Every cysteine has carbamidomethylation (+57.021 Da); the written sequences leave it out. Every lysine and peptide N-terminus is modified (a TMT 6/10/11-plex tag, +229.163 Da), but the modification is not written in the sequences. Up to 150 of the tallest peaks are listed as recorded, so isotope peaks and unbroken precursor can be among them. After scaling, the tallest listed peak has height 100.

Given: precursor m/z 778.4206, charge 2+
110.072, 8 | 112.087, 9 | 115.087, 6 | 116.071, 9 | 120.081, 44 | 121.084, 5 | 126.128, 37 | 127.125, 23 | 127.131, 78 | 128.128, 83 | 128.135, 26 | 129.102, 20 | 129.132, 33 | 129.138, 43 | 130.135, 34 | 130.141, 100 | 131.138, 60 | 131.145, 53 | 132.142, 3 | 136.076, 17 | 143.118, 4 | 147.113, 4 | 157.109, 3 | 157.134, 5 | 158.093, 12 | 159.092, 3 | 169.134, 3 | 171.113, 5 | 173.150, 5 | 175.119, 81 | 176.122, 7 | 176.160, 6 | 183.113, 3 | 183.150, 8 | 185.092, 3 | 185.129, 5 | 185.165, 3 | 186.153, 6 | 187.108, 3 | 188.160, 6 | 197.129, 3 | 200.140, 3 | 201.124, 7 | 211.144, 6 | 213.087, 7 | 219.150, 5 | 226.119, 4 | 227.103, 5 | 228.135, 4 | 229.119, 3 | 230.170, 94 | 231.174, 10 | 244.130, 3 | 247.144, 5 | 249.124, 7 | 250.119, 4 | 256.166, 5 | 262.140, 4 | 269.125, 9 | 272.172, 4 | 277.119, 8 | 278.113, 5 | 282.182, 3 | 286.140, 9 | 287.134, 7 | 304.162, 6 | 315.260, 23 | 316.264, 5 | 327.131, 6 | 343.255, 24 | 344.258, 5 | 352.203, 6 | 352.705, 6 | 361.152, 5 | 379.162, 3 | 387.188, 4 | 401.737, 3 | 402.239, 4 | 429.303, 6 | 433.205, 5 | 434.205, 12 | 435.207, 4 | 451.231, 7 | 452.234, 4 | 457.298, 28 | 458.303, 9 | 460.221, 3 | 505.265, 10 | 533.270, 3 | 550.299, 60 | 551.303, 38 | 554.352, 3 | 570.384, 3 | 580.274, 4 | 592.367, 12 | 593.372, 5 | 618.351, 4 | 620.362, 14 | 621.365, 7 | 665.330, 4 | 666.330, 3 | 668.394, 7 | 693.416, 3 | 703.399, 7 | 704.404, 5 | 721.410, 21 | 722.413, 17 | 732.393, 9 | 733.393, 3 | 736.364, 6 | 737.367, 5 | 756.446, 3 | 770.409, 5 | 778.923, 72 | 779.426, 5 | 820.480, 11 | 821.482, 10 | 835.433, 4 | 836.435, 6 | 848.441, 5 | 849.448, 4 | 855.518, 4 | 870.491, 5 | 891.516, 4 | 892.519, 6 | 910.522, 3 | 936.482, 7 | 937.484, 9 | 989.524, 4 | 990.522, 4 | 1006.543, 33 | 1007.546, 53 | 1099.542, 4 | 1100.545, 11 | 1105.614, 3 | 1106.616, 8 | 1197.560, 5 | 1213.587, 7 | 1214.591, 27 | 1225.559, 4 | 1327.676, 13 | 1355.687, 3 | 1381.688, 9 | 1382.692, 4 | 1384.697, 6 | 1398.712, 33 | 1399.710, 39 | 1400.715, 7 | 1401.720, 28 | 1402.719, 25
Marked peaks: 175.12 [y1], 304.16 [y2], 451.23 [y3], 550.30 [y4], 665.33 [y5], 736.36 [y6], 835.43 [y7], 936.48 [y8], 1099.54 [y9], 1213.59 [y10], 343.26 [b1], 457.30 [b2], 620.36 [b3], 721.41 [b4], 820.48 [b5], 891.52 [b6], 1006.54 [b7], 1105.61 [b8], 157.11 [y1-H2O], 158.09 [y1-NH3], 287.13 [y2-NH3], 434.21 [y3-NH3], 533.27 [y4-NH3], 703.40 [b4-H2O], 989.52 [b7-NH3], 315.26 [a1], 429.30 [a2], 592.37 [a3], 693.42 [a4], 143.12 [internal VA-CO], 171.11 [internal VA], 183.11 [internal TV-H2O], 201.12 [internal TV], 219.15 [internal VF-CO], 247.14 [internal VF], 249.12 [internal FE-CO], 250.12 [internal NY-CO], 277.12 [internal FE], 278.11 [internal NY], 286.14 [internal VAD], 361.15 [internal NYT-H2O], 379.16 [internal NYT], 387.19 [internal TVAD], 112.09 [imm(R-NH3)], 120.08 [imm(F)], 136.08 [imm(Y)], 230.17 [intact tag], 126.13 [reporter], 127.13 [reporter], 127.13 [reporter], 128.13 [reporter], 128.14 [reporter], 129.13 [reporter], 129.14 [reporter], 130.14 [reporter], 130.14 [reporter], 131.14 [reporter], 131.15 [reporter], 121.08 [imm(F) 13C], 132.14 [reporter 13C], 176.12 [y1 13C], 231.17 [intact tag 13C], 316.26 [a1 13C], 344.26 [b1 13C], 435.21 [y3-NH3 13C], 452.23 [y3 13C], 458.30 [b2 13C], 551.30 [y4 13C], 593.37 [a3 13C], 621.37 [b3 13C], 666.33 [y5 13C], 704.40 [b4-H2O 13C], 722.41 [b4 13C], 737.37 [y6 13C], 821.48 [b5 13C], 990.52 [b7-NH3 13C]
Match: LNYTVADVFER (0.99)
Mods: only the fixed ones
Calculated mass: 1554.8245 Da
Error: +1.4 ppm
Explained intensity: 68%
Protein: long-chain-fatty-acid--CoA ligase (Fatp1, E1JHE4)
Residues: 174-184
Protein's organism: Drosophila melanogaster
Measured neutral mass: 1554.827 Da
Order not fixed by the main ion series: none

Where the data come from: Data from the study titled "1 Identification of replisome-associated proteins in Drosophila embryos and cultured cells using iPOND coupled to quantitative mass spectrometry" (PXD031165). Organism of origin: Drosophila melanogaster. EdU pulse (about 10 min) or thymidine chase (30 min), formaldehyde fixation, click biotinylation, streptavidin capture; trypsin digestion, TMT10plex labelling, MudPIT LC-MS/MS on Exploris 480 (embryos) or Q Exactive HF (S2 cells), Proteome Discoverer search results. Recorded for this sample: extract: iPOND streptavidin pull-down of EdU-labelled nascent chromatin; multiplexed conditions: EdU pulse and thymidine chase replicates. Proteins were proteolysed with trypsin. Acquired with HCD fragmentation.